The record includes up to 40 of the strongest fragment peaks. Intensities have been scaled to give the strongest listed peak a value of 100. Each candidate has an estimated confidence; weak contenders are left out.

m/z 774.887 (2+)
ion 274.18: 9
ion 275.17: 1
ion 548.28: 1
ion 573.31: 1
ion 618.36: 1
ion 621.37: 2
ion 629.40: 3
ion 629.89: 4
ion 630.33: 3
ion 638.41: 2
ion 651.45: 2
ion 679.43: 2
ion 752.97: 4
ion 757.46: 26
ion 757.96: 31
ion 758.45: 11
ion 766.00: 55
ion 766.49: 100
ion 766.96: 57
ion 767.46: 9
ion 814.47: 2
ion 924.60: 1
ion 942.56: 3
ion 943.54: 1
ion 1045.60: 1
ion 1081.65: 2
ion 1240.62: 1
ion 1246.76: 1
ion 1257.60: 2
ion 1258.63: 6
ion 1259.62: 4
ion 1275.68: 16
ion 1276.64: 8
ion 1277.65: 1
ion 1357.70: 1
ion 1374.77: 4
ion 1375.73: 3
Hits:
1) QQGHRQYFTEVR | 99%
Modifications: none
Chemical formula: C67H101N23O20
Intensity explained: 32%
Cleavages seen: 5 of 11
Species: Acidithiobacillus caldus
Order not fixed by the main ion series: Q1-R5, Q6-Y7, T9-E10
Annotated peaks:
| m/z | ion |
|---|---|
| 274.18 | y2 |
| 629.40 | b10-H2O 2+ |
| 651.45 | y5 |
| 766.00 | parent-H2O 2+ |
| 942.56 | y7 |
| 943.54 | y7 isotope |
| 1045.60 | b8 |
| 1081.65 | y8-NH3 |
| 1257.60 | b10-H2O |
| 1258.63 | b10-NH3 |
| 1259.62 | b10-NH3 isotope |
| 1275.68 | b10 |
| 1276.64 | b10 isotope |
| 1357.70 | b11-NH3 |
| 1374.77 | b11 |
| 1375.73 | b11 isotope |

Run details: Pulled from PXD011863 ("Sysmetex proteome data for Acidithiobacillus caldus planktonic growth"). Derived from Acidithiobacillus caldus. Protease: trypsin. Data were collected on LTQ Orbitrap Elite. Fragment masses are of low resolution, good to about 0.5 m/z.